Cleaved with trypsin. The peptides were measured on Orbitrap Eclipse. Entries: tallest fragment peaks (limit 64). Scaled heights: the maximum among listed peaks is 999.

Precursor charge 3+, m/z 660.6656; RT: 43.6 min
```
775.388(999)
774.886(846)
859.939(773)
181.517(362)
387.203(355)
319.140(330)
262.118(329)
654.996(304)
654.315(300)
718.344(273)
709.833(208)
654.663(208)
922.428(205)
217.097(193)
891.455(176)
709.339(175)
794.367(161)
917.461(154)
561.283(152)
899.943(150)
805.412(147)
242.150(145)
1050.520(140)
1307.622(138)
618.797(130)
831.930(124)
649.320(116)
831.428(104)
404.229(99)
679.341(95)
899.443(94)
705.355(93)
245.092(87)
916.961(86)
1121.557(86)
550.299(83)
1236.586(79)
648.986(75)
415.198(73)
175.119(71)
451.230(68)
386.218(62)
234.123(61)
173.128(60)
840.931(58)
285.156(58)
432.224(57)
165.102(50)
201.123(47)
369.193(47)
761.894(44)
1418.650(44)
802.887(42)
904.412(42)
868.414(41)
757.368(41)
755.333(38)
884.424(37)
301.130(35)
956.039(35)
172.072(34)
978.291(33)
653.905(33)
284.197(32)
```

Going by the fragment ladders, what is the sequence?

The 3+ precursor at m/z 660.6656 corresponds to a neutral mass of 1978.975 Da.

y series, read from the C-terminus, beginning at water plus a proton (19.018):
y1 175.119: +156.101 = R
y3 451.230: +276.111 = a gap consistent with E + F
y4 550.299: +99.069 = V
y5 679.341: +129.042 = E
y6 794.367: +115.026 = D
y7 922.428: +128.061 = Q
y8 1050.520: +128.092 = K
y9 1121.557: +71.037 = A
y10 1236.586: +115.029 = D
y11 1307.622: +71.036 = A
Mass difference, last y ion to MH+: 672.36 = a gap that this step does not resolve

With a proton (1.007) as the starting point, the b ladder from the N-terminus reads:
b2 262.118: +261.111 = a gap consistent with F + N
b3 319.140: +57.022 = G
b4 432.224: +113.084 = L/I

The complement of y 1307.622 lies 241.14 from b 432.224: a gap consistent with L/I + Q

What the steps support is <gap 261.111>GL<gap 241.14>ADAKQDEV<gap 276.111>R; they leave the rest open. Each L may be isoleucine.

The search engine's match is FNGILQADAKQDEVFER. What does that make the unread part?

261.111: FN, 261.111 by calculation
241.14: LQ, 241.143 by calculation
276.111: FE, 276.111 by calculation
Peptide mass: 1978.975 Da (calculated).

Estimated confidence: 99%
Annotation: 172.072 int. NG, 175.119 y1, 234.123 a2, 242.150 int. LQ, 245.092 b2-NH3, 262.118 b2, 284.197 int. GIL, 285.156 int. NGI, 301.130 b3-H2O, 319.140 b3, 404.229 a4, 415.198 b4-NH3, 432.224 b4, 451.230 y3, 550.299 y4, 561.283 y9²⁺, 618.797 y10²⁺, 654.315 y11²⁺, 654.663 prec-H2O³⁺, 654.996 prec-NH3³⁺, 679.341 y5, 709.339 y12-H2O²⁺, 709.833 y12-NH3²⁺, 718.344 y12²⁺, 774.886 y13²⁺, 775.388 y13²⁺ iso1, 794.367 y6, 831.428 y14²⁺, 831.930 y14²⁺ iso1, 859.939 y15²⁺, 904.412 y7-H2O, 916.961 y16²⁺, 917.461 y16²⁺ iso1, 922.428 y7, 1050.520 y8, 1121.557 y9, 1236.586 y10, 1307.622 y11, 1418.650 y12-NH3